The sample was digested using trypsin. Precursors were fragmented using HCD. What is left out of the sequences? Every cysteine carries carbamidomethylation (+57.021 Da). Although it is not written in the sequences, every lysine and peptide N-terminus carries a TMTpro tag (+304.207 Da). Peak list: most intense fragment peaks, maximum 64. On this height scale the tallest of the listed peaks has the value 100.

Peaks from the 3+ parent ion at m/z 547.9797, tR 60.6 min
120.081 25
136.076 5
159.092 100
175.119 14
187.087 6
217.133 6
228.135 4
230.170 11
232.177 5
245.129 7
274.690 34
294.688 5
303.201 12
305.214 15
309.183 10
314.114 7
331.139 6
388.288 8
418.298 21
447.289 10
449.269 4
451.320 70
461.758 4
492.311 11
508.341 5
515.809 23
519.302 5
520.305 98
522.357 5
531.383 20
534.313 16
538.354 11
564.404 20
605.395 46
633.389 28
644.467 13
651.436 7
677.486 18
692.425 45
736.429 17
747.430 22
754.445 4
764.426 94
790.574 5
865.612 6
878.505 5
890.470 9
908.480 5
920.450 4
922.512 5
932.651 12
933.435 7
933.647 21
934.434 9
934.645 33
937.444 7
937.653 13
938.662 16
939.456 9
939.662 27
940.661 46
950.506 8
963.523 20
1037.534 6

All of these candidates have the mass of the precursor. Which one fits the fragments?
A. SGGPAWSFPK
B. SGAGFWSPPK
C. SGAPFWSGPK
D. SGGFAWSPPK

Choose C, SGAPFWSGPK. Matched ions (b and y): 4 for A, 4 for B, 11 for C and 3 for D.

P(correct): 99%
Fragment annotation:
| m/z | ion |
|---|---|
| 451.320 | y1 +K |
| 274.690 | y2^2 +P |
| 605.395 | y3 +G |
| 303.201 | y3^2 |
| 692.425 | y4 +S |
| 878.505 | y5 +W |
| 449.269 | b2 +SG |
| 520.305 | b3 +A |
| 764.426 | b5 +PF |
| 950.506 | b6 +W |
| 1037.534 | b7 +S |
| 294.688 | y3-NH3^2 |
| 492.311 | a3 |
| 736.429 | a5 |
| 922.512 | a6 |
| 217.133 | int(PF-CO) |
| 245.129 | int(PF) |
| 331.139 | int(WSG) |
| 120.081 | immonium F |
| 159.092 | immonium W |
| 305.214 | whole tag |